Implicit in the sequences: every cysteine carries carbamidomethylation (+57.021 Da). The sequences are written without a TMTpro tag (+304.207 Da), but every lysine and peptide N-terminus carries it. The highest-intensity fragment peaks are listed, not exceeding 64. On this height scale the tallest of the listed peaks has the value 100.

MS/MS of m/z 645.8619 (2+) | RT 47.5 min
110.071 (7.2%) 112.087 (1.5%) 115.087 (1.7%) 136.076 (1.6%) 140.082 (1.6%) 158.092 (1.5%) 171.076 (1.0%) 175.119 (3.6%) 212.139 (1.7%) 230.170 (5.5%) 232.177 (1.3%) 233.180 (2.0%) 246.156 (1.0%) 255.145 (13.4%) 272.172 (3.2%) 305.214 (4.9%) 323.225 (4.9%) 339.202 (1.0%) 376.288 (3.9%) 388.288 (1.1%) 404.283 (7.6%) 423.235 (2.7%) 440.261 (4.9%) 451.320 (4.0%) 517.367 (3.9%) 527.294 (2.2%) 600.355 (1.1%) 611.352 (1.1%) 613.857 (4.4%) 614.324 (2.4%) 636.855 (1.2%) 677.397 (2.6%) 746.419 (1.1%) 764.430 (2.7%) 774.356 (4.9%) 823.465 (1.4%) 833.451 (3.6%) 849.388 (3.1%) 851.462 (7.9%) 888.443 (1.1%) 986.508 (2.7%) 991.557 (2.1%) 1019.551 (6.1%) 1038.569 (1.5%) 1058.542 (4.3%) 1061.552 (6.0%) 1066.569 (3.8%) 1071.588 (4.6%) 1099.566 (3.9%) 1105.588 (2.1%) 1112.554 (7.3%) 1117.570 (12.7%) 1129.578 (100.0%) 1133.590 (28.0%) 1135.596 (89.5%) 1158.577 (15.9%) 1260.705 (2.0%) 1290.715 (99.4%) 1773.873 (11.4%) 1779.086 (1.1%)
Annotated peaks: 1290.715: parent | 255.145: y2-NH3 | 851.462: b5 | 404.283: b1 | 1019.551: b7 | 305.214: tag ion | 440.261: y4 | 774.356: y7 | 376.288: a1 | 517.367: b2 | 833.451: b5-H2O | 175.119: y1 | 272.172: y2 | 764.430: b4 | 423.235: y4-NH3 | 677.397: b3 | 614.324: y6 | 527.294: y5 | 991.557: a7 | 112.087: R-NH3 immonium | 158.092: y1-NH3 | 823.465: a5 | 636.855: parent-H2O(2+) | 746.419: b4-H2O
Best hit: VLCSSPAPR
Posterior probability: 0.90
Competing matches: none in contention
Modifications: only the fixed ones | Formula: C49[13C]7H96N14[15N]2O16S | Error: +0.5 ppm | Share of listed intensity explained: 35% | Cleavages seen: 7 of 8 | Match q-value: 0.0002 | Protein: Palmitoyltransferase ZDHHC5 (Zdhhc5, Q2THW7) | Residues: 243-251 | Protein's organism: Rattus norvegicus | Neutral mass: 1289.709 Da

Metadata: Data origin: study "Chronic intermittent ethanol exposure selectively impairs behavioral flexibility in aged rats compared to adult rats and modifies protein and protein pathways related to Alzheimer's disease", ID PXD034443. Source organism: Rattus norvegicus. Cleavage enzyme: trypsin. The mass spectrometer was Q Exactive HF.